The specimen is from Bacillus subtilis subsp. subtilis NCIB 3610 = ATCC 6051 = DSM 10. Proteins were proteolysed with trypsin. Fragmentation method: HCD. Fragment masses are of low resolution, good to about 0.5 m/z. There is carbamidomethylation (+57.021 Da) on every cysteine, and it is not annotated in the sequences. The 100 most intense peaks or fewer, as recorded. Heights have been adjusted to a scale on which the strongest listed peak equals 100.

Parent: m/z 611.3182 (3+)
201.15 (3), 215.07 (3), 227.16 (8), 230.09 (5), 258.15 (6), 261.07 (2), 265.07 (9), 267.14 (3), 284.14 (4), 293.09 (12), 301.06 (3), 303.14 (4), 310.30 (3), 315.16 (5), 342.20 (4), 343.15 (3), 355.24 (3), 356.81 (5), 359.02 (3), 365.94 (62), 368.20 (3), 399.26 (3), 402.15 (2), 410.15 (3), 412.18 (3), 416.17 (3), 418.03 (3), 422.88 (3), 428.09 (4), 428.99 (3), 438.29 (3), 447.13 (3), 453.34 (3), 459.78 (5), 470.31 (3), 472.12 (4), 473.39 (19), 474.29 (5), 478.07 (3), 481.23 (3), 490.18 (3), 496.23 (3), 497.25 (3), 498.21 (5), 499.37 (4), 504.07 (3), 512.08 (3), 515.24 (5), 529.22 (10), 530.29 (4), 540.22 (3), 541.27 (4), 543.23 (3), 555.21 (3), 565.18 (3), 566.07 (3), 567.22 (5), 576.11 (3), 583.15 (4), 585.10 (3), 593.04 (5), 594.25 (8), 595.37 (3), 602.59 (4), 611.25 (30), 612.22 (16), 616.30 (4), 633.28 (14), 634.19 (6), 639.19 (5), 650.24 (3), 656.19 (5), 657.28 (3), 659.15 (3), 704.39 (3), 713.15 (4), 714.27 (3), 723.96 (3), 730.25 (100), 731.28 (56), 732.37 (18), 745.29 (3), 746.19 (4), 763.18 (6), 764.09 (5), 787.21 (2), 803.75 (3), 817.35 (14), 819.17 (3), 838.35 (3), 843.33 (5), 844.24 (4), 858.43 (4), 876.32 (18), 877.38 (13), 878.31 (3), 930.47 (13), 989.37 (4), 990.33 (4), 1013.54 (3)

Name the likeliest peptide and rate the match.
IIDAGDAYGLIPCGLGAR - very strong

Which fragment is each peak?
227.16 is b2 | 293.09 is b6^2+ | 303.14 is y3 | 342.20 is b3 | 365.94 is y7^2+ | 416.17 is y4 | 473.39 is y5 | 474.29 is y5 iso1 | 633.28 is y6 | 634.19 is y6 iso1 | 730.25 is y7 | 731.28 is y7 iso1 | 843.33 is y8 | 876.32 is b9 | 877.38 is b9 iso1 | 989.37 is b10 | 1013.54 is y10